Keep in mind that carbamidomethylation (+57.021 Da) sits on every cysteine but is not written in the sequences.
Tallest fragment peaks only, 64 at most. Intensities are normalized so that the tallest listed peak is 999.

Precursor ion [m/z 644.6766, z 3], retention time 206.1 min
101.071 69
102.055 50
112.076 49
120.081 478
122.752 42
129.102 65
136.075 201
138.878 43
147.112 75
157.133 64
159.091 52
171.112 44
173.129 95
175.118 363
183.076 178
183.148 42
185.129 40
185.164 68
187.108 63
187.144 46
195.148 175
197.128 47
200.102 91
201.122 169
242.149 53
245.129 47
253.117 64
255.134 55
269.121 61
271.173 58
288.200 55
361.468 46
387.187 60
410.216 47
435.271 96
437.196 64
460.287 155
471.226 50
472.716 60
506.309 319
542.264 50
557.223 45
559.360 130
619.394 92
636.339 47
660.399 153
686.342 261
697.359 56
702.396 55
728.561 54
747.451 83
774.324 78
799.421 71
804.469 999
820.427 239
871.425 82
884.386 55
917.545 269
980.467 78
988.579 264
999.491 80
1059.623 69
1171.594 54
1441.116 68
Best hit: AQSVGDSEVAAIGQLAFLR [0.99]
Modifications: none; Precursor mass error: -1.7 ppm; Source protein: F-box/LRR-repeat protein 18 (FBXL18, Q96ME1); Position in protein: 516-534; Order not fixed by the main ion series: A1-Q2, S3-E8
Peaks accounted for: 101.071 -> immonium Q; 102.055 -> immonium E; 120.081 -> immonium F; 157.133 -> int(AI-CO); 171.112 -> int(VA); 175.118 -> y1; 183.076 -> b2-NH3; 185.129 -> int(AI); 187.108 -> int(SV); 200.102 -> b2; 242.149 -> int(QL); 269.121 -> b3-H2O; 271.173 -> y2-NH3; 288.200 -> y2; 387.187 -> int(SEVA); 435.271 -> y3; 506.309 -> y4; 619.394 -> y5; 747.451 -> y6; 774.324 -> b8; 804.469 -> y7; 917.545 -> y8; 988.579 -> y9; 1059.623 -> y10

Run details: Material from Homo sapiens was analysed. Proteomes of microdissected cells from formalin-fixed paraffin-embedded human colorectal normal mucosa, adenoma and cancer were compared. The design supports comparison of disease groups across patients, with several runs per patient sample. The sample: material: colorectal tissue, microdissected cells (FFPE); clinical group: cancer. Enzyme used for proteolysis: trypsin. The spectra were recorded with HCD fragmentation.